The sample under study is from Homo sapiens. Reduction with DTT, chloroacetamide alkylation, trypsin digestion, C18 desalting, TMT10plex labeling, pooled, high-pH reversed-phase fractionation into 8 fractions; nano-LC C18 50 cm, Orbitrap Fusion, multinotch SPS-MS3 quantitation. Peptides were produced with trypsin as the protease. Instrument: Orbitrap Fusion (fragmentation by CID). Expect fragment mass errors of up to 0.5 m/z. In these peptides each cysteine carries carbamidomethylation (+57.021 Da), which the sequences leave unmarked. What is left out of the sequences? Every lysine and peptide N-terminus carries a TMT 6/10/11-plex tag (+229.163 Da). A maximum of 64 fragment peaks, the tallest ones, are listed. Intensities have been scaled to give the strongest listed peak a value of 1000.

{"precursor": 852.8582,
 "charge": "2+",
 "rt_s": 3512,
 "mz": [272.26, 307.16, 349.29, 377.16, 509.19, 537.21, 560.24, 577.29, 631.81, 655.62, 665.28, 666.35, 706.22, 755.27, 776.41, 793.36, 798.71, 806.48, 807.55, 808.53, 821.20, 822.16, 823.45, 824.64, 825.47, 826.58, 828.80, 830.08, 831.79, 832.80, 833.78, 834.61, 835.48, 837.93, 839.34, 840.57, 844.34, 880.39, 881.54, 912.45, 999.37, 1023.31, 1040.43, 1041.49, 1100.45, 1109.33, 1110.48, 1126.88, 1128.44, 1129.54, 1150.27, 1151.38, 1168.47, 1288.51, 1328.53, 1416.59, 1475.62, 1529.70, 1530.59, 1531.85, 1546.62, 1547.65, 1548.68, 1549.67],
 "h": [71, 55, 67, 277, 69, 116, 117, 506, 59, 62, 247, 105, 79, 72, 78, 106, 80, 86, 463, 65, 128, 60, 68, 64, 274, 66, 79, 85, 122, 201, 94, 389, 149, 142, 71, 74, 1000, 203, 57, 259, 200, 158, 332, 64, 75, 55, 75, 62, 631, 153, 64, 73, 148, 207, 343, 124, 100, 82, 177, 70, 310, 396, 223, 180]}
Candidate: FCQCSSECQNR (prob. 0.99)
Chemical formula: C63[13C]4H106N21[15N]O24S3; Error: +0.1 ppm; Matched intensity: 61%; Bond coverage: 10 of 10; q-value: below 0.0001; Organism: Homo sapiens; Neutral mass: 1703.702 Da
Peak labels: {"272.26": "y2-17", "349.29": "a1", "377.16": "b1", "509.19": "a2", "537.21": "b2", "560.24": "y4-17", "577.29": "y4", "665.28": "b3", "666.35": "b3 isotope", "706.22": "y5", "776.41": "y6-17", "793.36": "y6", "825.47": "b4", "826.58": "b4 isotope", "844.34": "precursor-18^2", "880.39": "y7", "881.54": "y7 isotope", "912.45": "b5", "999.37": "b6", "1023.31": "y8-17", "1040.43": "y8", "1041.49": "y8 isotope", "1100.45": "a7", "1110.48": "b7-18", "1128.44": "b7", "1129.54": "b7 isotope", "1151.38": "y9-17", "1168.47": "y9", "1288.51": "b8", "1328.53": "y10", "1416.59": "b9", "1530.59": "b10"}